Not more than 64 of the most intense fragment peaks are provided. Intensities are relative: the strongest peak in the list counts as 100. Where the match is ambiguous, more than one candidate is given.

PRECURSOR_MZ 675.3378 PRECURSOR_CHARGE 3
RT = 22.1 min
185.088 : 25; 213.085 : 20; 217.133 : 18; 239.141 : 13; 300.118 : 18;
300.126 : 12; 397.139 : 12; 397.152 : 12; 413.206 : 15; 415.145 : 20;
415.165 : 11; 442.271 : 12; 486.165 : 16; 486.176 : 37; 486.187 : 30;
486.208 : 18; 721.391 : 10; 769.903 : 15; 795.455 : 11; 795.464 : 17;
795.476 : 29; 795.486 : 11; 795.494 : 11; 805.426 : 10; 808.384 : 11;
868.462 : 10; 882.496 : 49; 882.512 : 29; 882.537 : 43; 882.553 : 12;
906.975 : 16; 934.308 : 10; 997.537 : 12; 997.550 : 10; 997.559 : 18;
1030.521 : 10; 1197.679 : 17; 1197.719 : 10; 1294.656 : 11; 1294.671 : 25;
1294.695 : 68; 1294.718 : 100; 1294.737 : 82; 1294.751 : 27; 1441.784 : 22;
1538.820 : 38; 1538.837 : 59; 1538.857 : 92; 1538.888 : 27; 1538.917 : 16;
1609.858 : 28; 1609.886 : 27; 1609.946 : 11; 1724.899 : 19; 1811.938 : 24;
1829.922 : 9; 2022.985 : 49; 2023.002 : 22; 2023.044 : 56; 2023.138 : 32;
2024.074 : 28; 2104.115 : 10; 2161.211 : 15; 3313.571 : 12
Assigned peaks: 442.271 = y4, 795.486 = y8, 882.512 = y9, 997.537 = y10, 1197.679 = y12, 1294.718 = y13, 1441.784 = y14, 721.391 = y14++, 1538.837 = y15, 1609.858 = y16, 805.426 = y16++, 1724.899 = y17, 1811.938 = y18, 213.085 = b2, 300.118 = b3, 415.145 = b4, 486.187 = b5, 397.139 = b4-H2O
Potential peptides:
1. DPSDAPFPSLDSPGKAIRGP | strong
Molecular formula: C89H138N24O30
Precursor error: -4.7 ppm
Intensity explained: 29%
Cleavages seen: 11 of 19
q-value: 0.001
Species: Homo sapiens
Neutral mass: 2022.992 Da
Residues the ladder does not order: D1-P2, S9-L10, P13-A16, I17-P20

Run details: Sample species: Homo sapiens. Experimental condition: run type: fraction series; strain: IHW09090; material: HLA-homozygous B lymphoblastoid cells; medium: RPMI with 15% fetal bovine serum and sodium pyruvate; extract: HLA-DQ-bound peptides (SPVL3 antibody affinity eluate); fraction: RP-HPLC fraction 21. The peptides under study were measured in the absence of a protease digestion step. The experiment used TripleTOF 5600 as its mass spectrometer.